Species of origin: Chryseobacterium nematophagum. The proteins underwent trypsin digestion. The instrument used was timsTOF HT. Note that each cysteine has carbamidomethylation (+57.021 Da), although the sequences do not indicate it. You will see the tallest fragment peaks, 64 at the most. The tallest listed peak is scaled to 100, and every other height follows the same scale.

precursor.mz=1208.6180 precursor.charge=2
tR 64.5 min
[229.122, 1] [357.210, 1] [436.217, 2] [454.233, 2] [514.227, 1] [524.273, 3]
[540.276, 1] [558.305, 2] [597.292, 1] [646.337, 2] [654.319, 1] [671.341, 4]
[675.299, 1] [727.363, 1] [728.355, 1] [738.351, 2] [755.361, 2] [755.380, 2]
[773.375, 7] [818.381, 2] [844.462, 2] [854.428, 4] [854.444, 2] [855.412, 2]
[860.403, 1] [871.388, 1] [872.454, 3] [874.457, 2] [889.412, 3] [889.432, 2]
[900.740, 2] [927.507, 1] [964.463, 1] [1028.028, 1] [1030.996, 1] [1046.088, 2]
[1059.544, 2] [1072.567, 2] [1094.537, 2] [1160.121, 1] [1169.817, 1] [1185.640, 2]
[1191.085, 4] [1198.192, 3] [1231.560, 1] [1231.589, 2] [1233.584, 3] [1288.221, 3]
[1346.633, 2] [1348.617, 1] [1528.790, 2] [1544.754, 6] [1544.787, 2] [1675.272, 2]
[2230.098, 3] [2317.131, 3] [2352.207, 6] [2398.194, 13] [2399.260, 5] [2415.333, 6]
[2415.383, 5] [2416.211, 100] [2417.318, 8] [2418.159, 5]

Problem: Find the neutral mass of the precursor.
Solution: It comes to 2415.221 Da, via (m/z − 1.00728) × 2.

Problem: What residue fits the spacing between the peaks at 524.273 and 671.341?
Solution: gap=147.068; residue=phenylalanine (F); residue mass=147.068

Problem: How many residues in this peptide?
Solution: 22 residues long.

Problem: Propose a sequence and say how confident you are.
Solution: {"VSIGNSSQVSLLDNIAM[Oxidation]FTFEK": "99%"}

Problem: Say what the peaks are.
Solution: {"357.21": "b4", "454.23": "b5-NH3", "524.27": "y4", "540.28": "b6-H2O", "654.32": "y5-NH3", "671.34": "y5", "755.36": "b8-H2O", "773.38": "b8", "818.38": "y6", "854.44": "b9-H2O", "855.41": "b9-NH3", "871.39": "y7-H2O", "872.45": "b9", "889.41": "y7", "964.46": "y17-H2O^2", "1072.57": "b11", "1185.64": "b12", "1231.56": "y10", "1544.75": "y13", "2230.10": "y20", "2317.13": "y21", "2416.21": "parent"}